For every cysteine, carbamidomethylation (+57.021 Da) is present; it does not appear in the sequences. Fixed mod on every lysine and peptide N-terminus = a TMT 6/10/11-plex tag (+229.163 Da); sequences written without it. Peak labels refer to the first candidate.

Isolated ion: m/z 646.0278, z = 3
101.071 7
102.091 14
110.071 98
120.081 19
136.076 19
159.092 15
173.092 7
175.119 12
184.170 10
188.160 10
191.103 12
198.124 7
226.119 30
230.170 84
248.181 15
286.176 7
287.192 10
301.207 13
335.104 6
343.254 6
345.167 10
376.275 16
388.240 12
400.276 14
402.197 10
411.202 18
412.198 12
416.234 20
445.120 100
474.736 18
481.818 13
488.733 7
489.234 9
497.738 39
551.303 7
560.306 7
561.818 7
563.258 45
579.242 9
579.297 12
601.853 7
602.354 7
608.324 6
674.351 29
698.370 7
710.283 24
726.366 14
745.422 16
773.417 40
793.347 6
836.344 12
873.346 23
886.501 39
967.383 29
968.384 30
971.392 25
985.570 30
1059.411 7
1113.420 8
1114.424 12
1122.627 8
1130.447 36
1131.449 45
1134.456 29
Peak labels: y2 +TA = 191.10 | b1 +A = 301.21 | b2 +V = 400.28 | b3 +C = 560.31 | b5 +GG = 674.35 | b6 +V = 773.42 | b7 +L = 886.50 | b8 +V = 985.57 | b9 +H = 1122.63 | b9++ = 561.82 | y2-H2O = 173.09 | y3-H2O = 286.18 | a6 = 745.42 | int(PQW) = 412.20 | imm(Q) = 101.07 | imm(H) = 110.07 | imm(W) = 159.09 | whole tag = 230.17
Sequence: AVCGGVLVHPQWVLTA
P(correct): 99%
Calculated mass: 1935.0603 Da | Error: +0.6 ppm | Explained intensity: 35% | Backbone bonds with an ion: 9 of 15 | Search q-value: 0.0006 | Precursor neutral mass: 1935.062 Da | Cleavage: one end was not made by the enzyme

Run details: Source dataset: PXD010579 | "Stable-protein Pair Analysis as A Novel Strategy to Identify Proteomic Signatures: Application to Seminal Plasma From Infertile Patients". Biological source: Homo sapiens. The enzyme used for digestion was trypsin. Recorded with HCD fragmentation (instrument: LTQ Orbitrap Velos).